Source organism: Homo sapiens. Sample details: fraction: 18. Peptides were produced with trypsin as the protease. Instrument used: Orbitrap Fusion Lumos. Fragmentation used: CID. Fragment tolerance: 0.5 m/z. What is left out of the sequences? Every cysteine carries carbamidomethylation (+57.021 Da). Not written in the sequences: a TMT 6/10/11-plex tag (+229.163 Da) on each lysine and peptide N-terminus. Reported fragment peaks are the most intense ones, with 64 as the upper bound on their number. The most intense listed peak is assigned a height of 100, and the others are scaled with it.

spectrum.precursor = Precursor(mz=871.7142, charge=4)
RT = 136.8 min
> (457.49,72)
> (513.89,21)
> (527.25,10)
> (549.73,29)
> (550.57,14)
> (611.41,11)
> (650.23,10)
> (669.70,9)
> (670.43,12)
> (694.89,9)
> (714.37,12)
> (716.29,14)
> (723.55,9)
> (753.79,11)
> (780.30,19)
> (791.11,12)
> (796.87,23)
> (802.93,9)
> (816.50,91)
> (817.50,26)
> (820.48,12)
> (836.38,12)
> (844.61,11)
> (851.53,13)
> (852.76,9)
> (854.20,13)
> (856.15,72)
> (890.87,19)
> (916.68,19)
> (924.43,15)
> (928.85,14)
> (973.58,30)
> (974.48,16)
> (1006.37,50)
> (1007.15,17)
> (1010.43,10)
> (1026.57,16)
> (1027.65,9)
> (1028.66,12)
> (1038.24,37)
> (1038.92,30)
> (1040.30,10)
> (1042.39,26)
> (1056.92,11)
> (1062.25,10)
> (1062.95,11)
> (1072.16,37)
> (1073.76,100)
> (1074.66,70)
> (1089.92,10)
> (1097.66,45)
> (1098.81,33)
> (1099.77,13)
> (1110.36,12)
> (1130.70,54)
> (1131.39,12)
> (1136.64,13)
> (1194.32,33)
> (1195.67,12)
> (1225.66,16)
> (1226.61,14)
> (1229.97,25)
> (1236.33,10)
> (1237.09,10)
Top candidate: LLASSDPLAQIAEDKPYAELWM(ox)GTHPR (99%)
PTMs: oxidation on M22 | Elemental formula: C151[13C]8H249N37[15N]2O46S | Intensity explained: 44% | Cleavages seen: 12 of 26 | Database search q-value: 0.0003 | Order taken from the database: L1-A3, S4-D6, D14-K15, P16-E19, L20-W21, M22-R27
What each peak is: {"y16++": 1073.76, "b6+": 816.50, "b7++": 457.49, "b15++": 1006.37, "b9+": 1097.66, "y15++": 1038.24, "y18++": 1194.32, "b9+ isotope": 1098.81, "y14++": 973.58, "b6+ isotope": 817.50, "y19++": 1229.97, "b10+": 1225.66, "b8+": 1026.57, "b10+ isotope": 1226.61, "y6+": 714.37, "b3+": 527.25, "b19++": 1236.33, "b8+ isotope": 1027.65}